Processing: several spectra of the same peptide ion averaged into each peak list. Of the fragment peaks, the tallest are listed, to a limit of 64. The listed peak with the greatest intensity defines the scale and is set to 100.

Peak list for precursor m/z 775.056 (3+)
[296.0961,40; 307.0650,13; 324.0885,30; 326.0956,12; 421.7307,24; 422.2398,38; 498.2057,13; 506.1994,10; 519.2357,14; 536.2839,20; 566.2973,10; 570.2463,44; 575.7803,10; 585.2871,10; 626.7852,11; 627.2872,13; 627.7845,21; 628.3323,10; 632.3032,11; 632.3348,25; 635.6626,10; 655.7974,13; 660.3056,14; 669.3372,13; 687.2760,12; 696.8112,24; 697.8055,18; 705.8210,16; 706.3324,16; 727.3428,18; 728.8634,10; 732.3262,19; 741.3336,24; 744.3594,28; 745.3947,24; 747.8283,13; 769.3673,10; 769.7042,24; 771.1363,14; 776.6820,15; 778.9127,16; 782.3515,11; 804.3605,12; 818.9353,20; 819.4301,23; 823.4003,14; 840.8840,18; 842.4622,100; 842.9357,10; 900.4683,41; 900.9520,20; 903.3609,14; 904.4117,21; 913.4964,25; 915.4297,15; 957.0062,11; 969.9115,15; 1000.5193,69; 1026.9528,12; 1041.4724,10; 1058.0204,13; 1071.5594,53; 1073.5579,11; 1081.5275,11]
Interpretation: YC[Carbamidomethyl]SIYPHAFIGTAPINLTER
ID confidence: firm
Elemental formula: C106H159N27O30S; Calculated monoisotopic mass: 2322.1467 Da; Explained intensity: 59%; Bond coverage: 10 of 19; Residues whose order the peaks leave open: Y1-C2, P6-F9, G11-T12, N16-R20
Peak assignments:
a_2+	296.0961
b_2+	324.0885
y_7++	421.7307
b_4-H2O+	506.1994
y_10++	536.2839
int PHAFI	566.2973
b_9++	570.2463
b_10++	626.7852
b_10++ M+1	627.2872
y_5+	632.3348
b_5+	687.2760
b_12-H2O++	696.8112
b_12++	705.8210
b_12++ M+1	706.3324
b_13-H2O++	732.3262
b_13++	741.3336
y_6+	745.3947
prec-NH3+++	769.3673
prec-NH3+++ M+1	769.7042
y_15++	818.9353
y_15++ M+1	819.4301
y_7+	842.4622
y_16++	900.4683
b_7-H2O+	903.3609
y_8+	913.4964
y_17++	957.0062
y_18++	1000.5193
y_10+	1071.5594

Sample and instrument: Sampled organism(s): Zea mays. Which fragmentation method? CID.